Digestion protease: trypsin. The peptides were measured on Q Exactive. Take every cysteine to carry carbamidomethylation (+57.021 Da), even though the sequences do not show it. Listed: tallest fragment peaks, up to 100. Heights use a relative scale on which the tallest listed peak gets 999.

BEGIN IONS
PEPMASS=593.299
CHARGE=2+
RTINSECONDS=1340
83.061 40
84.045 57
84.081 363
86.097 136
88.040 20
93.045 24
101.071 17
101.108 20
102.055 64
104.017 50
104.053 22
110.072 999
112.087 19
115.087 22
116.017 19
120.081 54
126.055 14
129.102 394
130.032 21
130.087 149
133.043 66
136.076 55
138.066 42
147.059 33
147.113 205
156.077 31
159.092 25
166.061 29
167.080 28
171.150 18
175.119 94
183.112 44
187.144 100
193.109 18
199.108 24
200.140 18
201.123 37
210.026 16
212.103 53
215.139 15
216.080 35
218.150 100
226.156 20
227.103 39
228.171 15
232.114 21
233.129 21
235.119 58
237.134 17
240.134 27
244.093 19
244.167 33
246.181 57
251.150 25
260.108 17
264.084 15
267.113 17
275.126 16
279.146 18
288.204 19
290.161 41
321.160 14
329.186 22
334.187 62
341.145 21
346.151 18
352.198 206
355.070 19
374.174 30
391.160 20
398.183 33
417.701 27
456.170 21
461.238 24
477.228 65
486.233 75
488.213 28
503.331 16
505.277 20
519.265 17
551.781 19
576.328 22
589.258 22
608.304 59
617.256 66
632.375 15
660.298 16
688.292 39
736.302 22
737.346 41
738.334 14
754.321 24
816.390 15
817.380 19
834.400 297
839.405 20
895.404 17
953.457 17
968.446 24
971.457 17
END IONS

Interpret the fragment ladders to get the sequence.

A precursor at m/z 593.299 with charge 2+ means a neutral mass of 1184.583 Da.

From the C-terminus, the y series, with water plus one proton (19.018) as its origin:
y1 147.113: +128.095 = K
y2 218.150: +71.037 = A
y4 461.238: +243.088 = a gap that may be D + Q, or E + N, or G + W (this step gives no order)
y5 608.304: +147.066 = F
y6 737.346: +129.042 = E
y7 834.400: +97.054 = P
y8 971.457: +137.057 = H
Spacing between the final y ion and MH+: 214.13 = a gap that may be L/I + T (this step gives no order)

b series, read from the N-terminus, beginning at a proton (1.007):
b2 215.139: +214.132 = a gap that may be L/I + T (this step gives no order)
b3 352.198: +137.059 = H
b? 839.405: +487.207 = a gap that this step does not resolve
b? 968.446: +129.041 = E
Between the last b ion and the whole peptide (MH+ - H2O): 199.13 = a gap that may be A + K (this step gives no order)

Joining the ladders at b 839.405 and y 461.238: 114.05 = N

Combined: <214.132>HPEFNEAK. These steps give only the mass of each gap.

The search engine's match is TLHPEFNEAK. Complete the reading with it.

214.132: TL, 214.132 by calculation
Calculated mass 1184.583 Da; observed 1184.583 Da.

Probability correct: 99%
Ions assigned:
- 110.072: imm H
- 129.102: y_1-H2O
- 84.081: imm K-NH3
- 834.400: y_7
- 352.198: b_3
- 147.113: y_1
- 130.087: y_1-NH3
- 86.097: imm L/I
- 218.150: y_2
- 187.144: a_2
- 486.233: y_8++
- 617.256: int PEFNE
- 477.228: y_8-H2O++
- 102.055: imm E
- 334.187: b_3-H2O
- 608.304: y_5
- 235.119: int HP
- 84.045: imm E-H2O
- 120.081: imm F
- 737.346: y_6
- 227.103: int PE
- 688.292: int PEFNEA
- 201.123: y_2-NH3
- 374.174: int PEF
- 488.213: int PEFN
- 417.701: y_7++
- 251.150: int LH
- 968.446: b_8
- 461.238: y_4
- 199.108: int PE-CO
- 329.186: y_3-H2O
- 391.160: int EFN
- 101.108: imm K
- 839.405: b_7
- 817.380: y_7-NH3
- 244.093: int NE
- 200.140: y_2-H2O
- 971.457: y_8
- 953.457: y_8-H2O
- 215.139: b_2
- 816.390: y_7-H2O